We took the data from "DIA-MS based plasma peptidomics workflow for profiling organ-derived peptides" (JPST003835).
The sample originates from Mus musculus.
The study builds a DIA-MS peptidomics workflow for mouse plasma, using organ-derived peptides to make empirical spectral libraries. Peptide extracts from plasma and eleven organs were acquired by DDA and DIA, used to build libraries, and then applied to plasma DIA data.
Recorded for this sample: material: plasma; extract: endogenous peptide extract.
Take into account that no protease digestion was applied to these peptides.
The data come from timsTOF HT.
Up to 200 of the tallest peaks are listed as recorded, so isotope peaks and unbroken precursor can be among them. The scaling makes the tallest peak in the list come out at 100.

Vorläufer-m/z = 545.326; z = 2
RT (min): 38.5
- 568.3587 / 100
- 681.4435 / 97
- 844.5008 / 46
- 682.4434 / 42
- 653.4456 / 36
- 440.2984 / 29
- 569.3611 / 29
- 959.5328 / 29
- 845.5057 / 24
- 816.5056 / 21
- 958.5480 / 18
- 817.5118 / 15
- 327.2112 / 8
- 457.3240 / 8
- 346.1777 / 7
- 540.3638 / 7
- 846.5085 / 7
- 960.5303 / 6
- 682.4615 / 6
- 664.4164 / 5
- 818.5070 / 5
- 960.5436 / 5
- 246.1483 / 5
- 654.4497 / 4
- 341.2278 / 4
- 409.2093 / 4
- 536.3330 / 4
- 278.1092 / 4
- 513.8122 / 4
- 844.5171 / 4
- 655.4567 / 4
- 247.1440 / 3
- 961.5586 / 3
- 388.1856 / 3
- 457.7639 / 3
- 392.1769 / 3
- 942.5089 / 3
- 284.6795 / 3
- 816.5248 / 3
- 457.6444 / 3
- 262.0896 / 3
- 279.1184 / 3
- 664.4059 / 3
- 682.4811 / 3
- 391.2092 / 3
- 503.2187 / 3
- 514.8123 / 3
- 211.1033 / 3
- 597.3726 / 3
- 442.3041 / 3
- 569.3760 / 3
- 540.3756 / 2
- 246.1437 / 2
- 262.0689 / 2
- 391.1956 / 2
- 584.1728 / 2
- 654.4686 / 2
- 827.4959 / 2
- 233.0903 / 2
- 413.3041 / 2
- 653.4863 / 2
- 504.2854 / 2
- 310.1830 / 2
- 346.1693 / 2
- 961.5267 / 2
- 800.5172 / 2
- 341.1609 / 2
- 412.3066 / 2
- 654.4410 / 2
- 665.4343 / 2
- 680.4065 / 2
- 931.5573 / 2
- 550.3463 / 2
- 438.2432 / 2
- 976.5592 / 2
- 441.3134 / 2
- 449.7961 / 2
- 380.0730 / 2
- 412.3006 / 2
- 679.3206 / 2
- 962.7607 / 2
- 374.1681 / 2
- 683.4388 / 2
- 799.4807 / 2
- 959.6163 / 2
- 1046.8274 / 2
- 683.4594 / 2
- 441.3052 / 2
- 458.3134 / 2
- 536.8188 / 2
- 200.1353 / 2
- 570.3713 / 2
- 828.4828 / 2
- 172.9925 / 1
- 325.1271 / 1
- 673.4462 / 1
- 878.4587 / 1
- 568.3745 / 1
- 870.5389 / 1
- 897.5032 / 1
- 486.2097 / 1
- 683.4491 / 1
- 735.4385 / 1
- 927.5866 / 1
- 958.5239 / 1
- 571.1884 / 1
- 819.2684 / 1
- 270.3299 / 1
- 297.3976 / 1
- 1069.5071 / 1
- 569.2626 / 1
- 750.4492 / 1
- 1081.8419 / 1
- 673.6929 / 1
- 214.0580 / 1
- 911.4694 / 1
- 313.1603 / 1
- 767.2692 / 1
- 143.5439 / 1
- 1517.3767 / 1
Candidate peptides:
1) RGILQLYNL (99%)
Modifications: none
Elemental formula: C50H84N14O13
Monoisotopic mass: 1088.6342 Da
Share of listed intensity explained: 69%
Bonds covered: 6 of 8
Species: Mus musculus
Precursor neutral mass: 1088.637 Da
Peak labels:
| m/z | ion |
|---|---|
| 246.14 | y_2 +NL |
| 409.21 | y_3 +Y |
| 327.21 | b_3 +RGI |
| 440.30 | b_4 +L |
| 568.36 | b_5 +Q |
| 284.68 | b_5++ |
| 681.44 | b_6 +L |
| 341.23 | b_6++ |
| 844.50 | b_7 +Y |
| 958.55 | b_8 +N |
| 391.20 | y_3-H2O |
| 392.18 | y_3-NH3 |
| 504.29 | y_4-H2O |
| 310.18 | b_3-NH3 |
| 550.35 | b_5-H2O |
| 664.42 | b_6-NH3 |
| 412.30 | a_4 |
| 540.36 | a_5 |
| 653.45 | a_6 |
| 816.51 | a_7 |
| 536.82 | precursor-NH3++ |
| 441.31 | b_4 iso1 |
| 569.36 | b_5 iso1 |
| 654.45 | a_6 iso1 |
| 655.46 | a_6 iso2 |
| 682.44 | b_6 iso1 |
| 817.51 | a_7 iso1 |
| 845.51 | b_7 iso1 |
| 846.51 | b_7 iso2 |